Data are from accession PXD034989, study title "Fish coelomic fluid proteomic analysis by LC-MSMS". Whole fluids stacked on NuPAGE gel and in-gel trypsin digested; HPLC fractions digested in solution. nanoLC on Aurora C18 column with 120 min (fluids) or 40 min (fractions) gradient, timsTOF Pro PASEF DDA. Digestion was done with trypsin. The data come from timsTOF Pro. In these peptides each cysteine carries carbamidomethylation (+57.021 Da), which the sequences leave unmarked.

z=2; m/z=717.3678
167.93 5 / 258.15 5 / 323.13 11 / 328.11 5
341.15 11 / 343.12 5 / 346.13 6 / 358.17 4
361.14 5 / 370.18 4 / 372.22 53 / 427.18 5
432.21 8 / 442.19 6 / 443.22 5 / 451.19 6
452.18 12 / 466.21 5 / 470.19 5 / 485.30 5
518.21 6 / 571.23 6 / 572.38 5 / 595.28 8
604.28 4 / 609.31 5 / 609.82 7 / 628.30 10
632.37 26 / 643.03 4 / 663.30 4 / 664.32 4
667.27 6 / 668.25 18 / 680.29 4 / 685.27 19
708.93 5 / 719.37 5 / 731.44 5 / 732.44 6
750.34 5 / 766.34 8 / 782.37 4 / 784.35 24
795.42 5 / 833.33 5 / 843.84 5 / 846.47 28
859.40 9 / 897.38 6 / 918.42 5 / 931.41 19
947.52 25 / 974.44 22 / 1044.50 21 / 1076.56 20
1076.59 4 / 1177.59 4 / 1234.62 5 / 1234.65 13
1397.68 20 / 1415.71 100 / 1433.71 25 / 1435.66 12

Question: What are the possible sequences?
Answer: QAGTETDVFLPQK (prob. 0.99)

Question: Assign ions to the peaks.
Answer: 258.15 [y2-NH3] | 328.11 [int. ETD-H2O] | 341.15 [b4-NH3] | 346.13 [int. ETD] | 358.17 [b4] | 372.22 [y3] | 470.19 [b5-NH3] | 485.30 [y4] | 571.23 [b6-NH3] | 609.31 [y11-NH3++] | 609.82 [y11-NH3++ isotope] | 632.37 [y5] | 685.27 [b7-H2O] | 731.44 [y6] | 784.35 [b8-H2O] | 846.47 [y7] | 931.41 [b9-H2O] | 947.52 [y8] | 1044.50 [b10-H2O] | 1076.56 [y9] | 1177.59 [y10] | 1234.62 [y11] | 1433.71 [precursor]

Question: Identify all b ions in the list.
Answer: b4.

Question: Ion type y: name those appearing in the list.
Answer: y3, y4, y5, y6, y7, y8, y9, y10 and y11.

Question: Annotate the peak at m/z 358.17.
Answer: The peak at m/z 358.17 is assigned to b4, which represents the first 4 residues (QAGT), charge 1+.

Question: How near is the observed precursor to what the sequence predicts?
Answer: Theory gives m/z 717.3672; the error is then +0.9 ppm.